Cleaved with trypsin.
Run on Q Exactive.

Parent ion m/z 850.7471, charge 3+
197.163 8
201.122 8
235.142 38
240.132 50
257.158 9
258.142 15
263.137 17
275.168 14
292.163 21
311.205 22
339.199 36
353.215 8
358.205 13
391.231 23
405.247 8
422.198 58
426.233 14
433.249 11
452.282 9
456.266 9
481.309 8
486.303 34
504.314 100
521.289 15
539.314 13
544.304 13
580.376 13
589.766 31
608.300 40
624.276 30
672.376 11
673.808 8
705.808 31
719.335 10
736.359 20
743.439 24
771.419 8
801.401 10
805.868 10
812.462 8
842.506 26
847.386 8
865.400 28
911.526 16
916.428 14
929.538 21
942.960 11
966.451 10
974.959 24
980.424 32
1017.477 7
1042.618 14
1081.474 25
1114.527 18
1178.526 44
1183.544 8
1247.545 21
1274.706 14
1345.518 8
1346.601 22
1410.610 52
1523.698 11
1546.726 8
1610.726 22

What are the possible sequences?
VYKLPAAVSLYS(+79.97)PTDEQSVM(+15.99)QK - very high, 99%

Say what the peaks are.
201.122 int SL, 235.142 a2+, 240.132 int PAA, 257.158 y2-H2O+, 258.142 y2-NH3+, 263.137 b2+, 275.168 y2+, 292.163 int YK, 339.199 int PAAV, 353.215 int LPAA, 358.205 y3-CH4SO+, 391.231 b3+, 405.247 int YKL, 426.233 int PAAVS, 456.266 b9-H2O++, 486.303 b4-H2O+, 504.314 b4+, 539.314 int PAAVSL, 544.304 y5-CH4SO+, 589.766 y10++, 608.300 y5+, 624.276 y11-H3PO4++, 705.808 y12-H3PO4++, 719.335 y6-NH3+, 736.359 y6+, 743.439 b7+, 801.401 y7-CH4SO+, 805.868 y14-H3PO4++, 842.506 b8+, 847.386 y7-H2O+, 865.400 y7+, 911.526 b9-H2O+, 916.428 y8-CH4SO+, 929.538 b9+, 974.959 y18-H3PO4++, 980.424 y8+, 1017.477 y9-CH4SO+, 1042.618 b10+, 1081.474 y9+, 1114.527 y10-CH4SO+, 1178.526 y10+, 1247.545 y11-H3PO4+, 1274.706 b12-H3PO4+, 1345.518 y11+, 1410.610 y12-H3PO4+, 1523.698 y13-H3PO4+, 1610.726 y14-H3PO4+

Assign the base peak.
The ion b4+ accounts for m/z 504.314: the first 4 residues (VYKL), charge 1+.

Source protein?
Protein piccolo (Pclo, Q9JKS6, Rattus norvegicus), residues 1830 to 1851.

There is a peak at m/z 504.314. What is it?
The ion at m/z 504.314 is b4+, corresponding to the first 4 residues (VYKL), charge 1+.

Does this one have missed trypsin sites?
The number of missed sites is 1: after K3.